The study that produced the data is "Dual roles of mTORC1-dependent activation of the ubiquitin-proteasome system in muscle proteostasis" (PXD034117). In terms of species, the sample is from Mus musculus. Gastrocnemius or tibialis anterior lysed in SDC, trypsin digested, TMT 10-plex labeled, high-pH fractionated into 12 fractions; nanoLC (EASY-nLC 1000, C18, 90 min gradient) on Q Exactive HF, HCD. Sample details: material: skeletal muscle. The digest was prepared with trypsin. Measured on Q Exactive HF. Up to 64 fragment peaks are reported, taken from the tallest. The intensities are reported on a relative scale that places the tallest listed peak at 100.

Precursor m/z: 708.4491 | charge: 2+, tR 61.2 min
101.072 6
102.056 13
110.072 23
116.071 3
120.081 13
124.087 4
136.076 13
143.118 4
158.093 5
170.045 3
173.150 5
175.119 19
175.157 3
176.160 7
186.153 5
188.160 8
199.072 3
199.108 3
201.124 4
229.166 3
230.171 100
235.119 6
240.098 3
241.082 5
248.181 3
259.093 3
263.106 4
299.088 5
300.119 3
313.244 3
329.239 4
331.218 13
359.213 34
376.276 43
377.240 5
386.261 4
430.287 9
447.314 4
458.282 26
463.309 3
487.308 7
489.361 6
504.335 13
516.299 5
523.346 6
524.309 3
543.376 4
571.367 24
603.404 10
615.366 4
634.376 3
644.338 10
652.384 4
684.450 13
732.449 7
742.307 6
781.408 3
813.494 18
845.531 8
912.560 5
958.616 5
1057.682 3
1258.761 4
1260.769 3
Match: (+229.16)-EVLLEVQK(+229.16)
Certainty: very strong
Chemical formula: C59[13C]8H116N12[15N]2O18
Theoretical neutral mass: 1414.8801 Da
Error: +2.5 ppm
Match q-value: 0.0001
Protein match: Protein kinase C and casein kinase substrate in neurons protein 2 (Pacsin2, Q9WVE8)
Precursor neutral mass: 1414.884 Da
Residues whose order the peaks leave open: none
Annotated peaks: 101.072 immonium Q, 102.056 immonium E, 230.171 tag ion, 331.218 a1, 359.213 b1, 376.276 y1, 430.287 a2, 458.282 b2, 487.308 y2-NH3, 504.335 y2, 543.376 a3, 571.367 b3, 603.404 y3, 684.450 b4, 732.449 y4, 813.494 b5, 845.531 y5, 912.560 b6, 958.616 y6, 1057.682 y7